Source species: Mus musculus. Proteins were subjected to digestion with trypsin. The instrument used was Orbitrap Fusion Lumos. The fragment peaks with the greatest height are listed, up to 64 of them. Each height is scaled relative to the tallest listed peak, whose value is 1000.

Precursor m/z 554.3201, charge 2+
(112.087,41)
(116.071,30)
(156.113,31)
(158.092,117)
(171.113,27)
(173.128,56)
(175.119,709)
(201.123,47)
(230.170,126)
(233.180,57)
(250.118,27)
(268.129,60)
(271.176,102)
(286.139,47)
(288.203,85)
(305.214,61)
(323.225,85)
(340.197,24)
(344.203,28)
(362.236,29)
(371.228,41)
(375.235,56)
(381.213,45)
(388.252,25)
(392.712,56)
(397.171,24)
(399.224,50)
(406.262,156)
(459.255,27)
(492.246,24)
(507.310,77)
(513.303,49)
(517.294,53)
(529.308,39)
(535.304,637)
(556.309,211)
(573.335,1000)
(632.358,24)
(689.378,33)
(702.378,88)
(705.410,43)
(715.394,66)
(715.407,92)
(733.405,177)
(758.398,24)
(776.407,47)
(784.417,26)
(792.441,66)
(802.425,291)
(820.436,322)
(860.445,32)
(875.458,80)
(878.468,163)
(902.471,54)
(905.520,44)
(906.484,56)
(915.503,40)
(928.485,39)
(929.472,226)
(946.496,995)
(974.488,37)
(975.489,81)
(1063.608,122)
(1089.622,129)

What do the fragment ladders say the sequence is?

The 2+ precursor at m/z 554.3201 corresponds to a neutral mass of 1106.626 Da.

y ladder (C-terminus first), start = water + proton (19.018):
y1 175.119: +156.101 = R
y2 288.203: +113.084 = L/I
y3 375.235: +87.032 = S
y5 573.335: +198.100 = a gap, perhaps P + T
y6 702.378: +129.043 = E
Remaining mass between the last y ion and MH+: 405.25 = T with the terminal +304.21

b series, read from the N-terminus, starting from a proton (1.007):
b1 406.262: +405.255 = T with the terminal +304.21
b2 535.304: +129.042 = E
b3 632.358: +97.054 = P
b4 733.405: +101.047 = T
b5 820.436: +87.031 = S
MH+ less water exceeds the last b ion by 269.19, corresponding to a gap, perhaps L/I + R

It matches [TMTpro]-TEPTSIR, which is 1106.626 Da by calculation. These steps cannot tell L from I.

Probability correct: 0.95
Peaks accounted for:
y5 573.335
y1 175.119
b2 535.304
b5 820.436
b5-H2O 802.425
y5-NH3 556.309
b4 733.405
b1 406.262
y1-NH3 158.092
y2-NH3 271.176
y6 702.378
y2 288.203
a2 507.310
a5 792.441
b4-H2O 715.394
intact tag 305.214
internal PTS-H2O 268.129
y3 375.235
internal SI-CO 173.128
b2-H2O 517.294
internal PTSI 399.224
internal SI 201.123
internal PTS 286.139
a4 705.410
imm(R-NH3) 112.087
b6-H2O 915.503
y4-NH3 459.255
b3 632.358